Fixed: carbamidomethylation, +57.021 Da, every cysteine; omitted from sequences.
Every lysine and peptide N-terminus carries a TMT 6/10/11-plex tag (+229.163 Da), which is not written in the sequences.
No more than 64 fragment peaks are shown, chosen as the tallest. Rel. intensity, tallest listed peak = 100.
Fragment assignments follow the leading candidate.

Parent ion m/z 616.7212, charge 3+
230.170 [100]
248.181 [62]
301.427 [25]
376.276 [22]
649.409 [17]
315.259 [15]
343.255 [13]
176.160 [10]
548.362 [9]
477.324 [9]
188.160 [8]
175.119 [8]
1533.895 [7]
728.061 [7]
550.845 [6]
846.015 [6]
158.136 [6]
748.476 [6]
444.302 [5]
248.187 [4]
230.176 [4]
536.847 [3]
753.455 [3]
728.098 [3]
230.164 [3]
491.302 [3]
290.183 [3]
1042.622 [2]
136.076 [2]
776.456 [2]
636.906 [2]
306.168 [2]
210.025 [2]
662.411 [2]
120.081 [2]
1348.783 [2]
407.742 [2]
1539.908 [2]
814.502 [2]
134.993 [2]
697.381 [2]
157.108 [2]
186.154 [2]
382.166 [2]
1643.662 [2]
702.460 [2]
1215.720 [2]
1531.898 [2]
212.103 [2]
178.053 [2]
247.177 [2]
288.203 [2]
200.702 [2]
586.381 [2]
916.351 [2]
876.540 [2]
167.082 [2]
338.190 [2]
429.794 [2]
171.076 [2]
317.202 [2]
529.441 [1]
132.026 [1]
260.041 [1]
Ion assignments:
376.28 y1 +K
477.32 y2 +T
548.36 y3 +A
649.41 y4 +T
748.48 y5 +V
876.54 y6 +Q
753.46 y10^2+
343.26 b1 +I
444.30 b2 +T
429.79 b4^2+ +GK
550.85 b6^2+ +NQ
315.26 a1
230.17 tag ion
First choice: ITGKNQVTATK, probability 0.99
Chemical formula: C73[13C]12H149N18[15N]3O23
Calculated mass: 1847.1449 Da
Intensity explained: 48%
Bond coverage: 9 of 10
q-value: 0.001
Protein match: Dihydrolipoyl dehydrogenase, mitochondrial (Dld, O08749)
Protein's organism: Mus musculus
Stretches of unproven order: G3-K4

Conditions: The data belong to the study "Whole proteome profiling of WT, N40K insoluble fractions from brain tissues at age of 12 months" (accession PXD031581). The sample is from Mus musculus. The peptides come from proteins digested with trypsin. Instrument = Q Exactive HF; fragmentation = HCD.